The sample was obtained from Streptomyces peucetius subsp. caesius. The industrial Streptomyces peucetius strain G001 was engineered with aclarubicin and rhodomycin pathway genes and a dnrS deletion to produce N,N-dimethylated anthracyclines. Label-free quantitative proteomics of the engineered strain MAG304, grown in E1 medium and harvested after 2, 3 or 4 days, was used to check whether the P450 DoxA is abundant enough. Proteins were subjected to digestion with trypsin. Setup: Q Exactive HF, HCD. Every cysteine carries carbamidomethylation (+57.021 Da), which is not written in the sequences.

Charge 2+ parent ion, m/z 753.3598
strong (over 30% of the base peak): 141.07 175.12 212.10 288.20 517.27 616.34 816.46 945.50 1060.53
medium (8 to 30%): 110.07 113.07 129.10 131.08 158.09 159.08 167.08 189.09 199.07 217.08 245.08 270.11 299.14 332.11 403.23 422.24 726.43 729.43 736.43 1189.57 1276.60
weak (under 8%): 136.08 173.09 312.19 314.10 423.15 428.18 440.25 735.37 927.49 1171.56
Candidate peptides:
* GTASEDESLVNDLR (0.99)
Elemental formula: C60H100N18O27; Monoisotopic mass: 1504.7005 Da; Matched intensity: 85%; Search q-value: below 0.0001
Interpreted peaks:
m/z 131.08: a(2)+
m/z 141.07: b(2)-H2O+
m/z 158.09: y(1)-NH3+
m/z 159.08: b(2)+
m/z 173.09: internal TA
m/z 175.12: y(1)+
m/z 189.09: internal SE-CO
m/z 199.07: internal SE-H2O
m/z 212.10: b(3)-H2O+
m/z 217.08: internal SE
m/z 245.08: internal ED
m/z 288.20: y(2)+
m/z 299.14: b(4)-H2O+
m/z 314.10: internal SED-H2O
m/z 332.11: internal SED
m/z 403.23: y(3)+
m/z 428.18: b(5)-H2O+
m/z 517.27: y(4)+
m/z 616.34: y(5)+
m/z 729.43: y(6)+
m/z 816.46: y(7)+
m/z 927.49: y(8)-H2O+
m/z 945.50: y(8)+
m/z 1060.53: y(9)+
m/z 1171.56: y(10)-H2O+
m/z 1189.57: y(10)+
m/z 1276.60: y(11)+